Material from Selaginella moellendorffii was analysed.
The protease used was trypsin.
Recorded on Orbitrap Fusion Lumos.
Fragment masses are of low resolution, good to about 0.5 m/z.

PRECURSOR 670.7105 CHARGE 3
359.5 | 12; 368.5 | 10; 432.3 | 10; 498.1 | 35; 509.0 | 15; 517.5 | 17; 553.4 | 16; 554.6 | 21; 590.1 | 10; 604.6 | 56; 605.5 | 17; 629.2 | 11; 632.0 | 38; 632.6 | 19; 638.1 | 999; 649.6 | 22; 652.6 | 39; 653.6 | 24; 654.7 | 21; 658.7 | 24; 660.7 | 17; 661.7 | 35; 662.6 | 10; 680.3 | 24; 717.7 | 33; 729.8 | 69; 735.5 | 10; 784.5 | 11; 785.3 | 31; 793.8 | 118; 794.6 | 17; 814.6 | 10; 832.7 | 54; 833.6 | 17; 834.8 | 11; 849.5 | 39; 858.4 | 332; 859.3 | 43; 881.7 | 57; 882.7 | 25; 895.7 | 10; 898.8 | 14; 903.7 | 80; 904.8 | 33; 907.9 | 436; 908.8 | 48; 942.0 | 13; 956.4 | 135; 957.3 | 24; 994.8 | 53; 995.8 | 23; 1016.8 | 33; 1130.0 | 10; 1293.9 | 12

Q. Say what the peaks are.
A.
498.1 → b9^2+
554.6 → b10^2+
604.6 → y6
605.5 → y6 isotope
638.1 → y18^3+
652.6 → b6
680.3 → y13^2+
717.7 → y7
729.8 → y14^2+
793.8 → y15^2+
832.7 → y8
833.6 → y8 isotope
858.4 → y16^2+
881.7 → b8
882.7 → b8 isotope
903.7 → y9
904.8 → y9 isotope
907.9 → y17^2+
956.4 → y18^2+
994.8 → b9
995.8 → b9 isotope
1016.8 → y10
1293.9 → b12

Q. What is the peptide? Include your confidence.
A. VPVEQVTQLLADLSAGNKK
Confidence: 0.99

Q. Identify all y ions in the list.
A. y6, y7, y8, y9, y10, y13, y14, y15, y16, y17 and y18.

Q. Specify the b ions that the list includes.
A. b6, b8, b9, b10 and b12.

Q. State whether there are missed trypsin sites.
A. It contains 1, located after K18.

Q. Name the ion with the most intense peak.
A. That's y18^3+ at m/z 638.1, in other words the last 18 residues (PVEQVTQLLADLSAGNKK), charge 3+.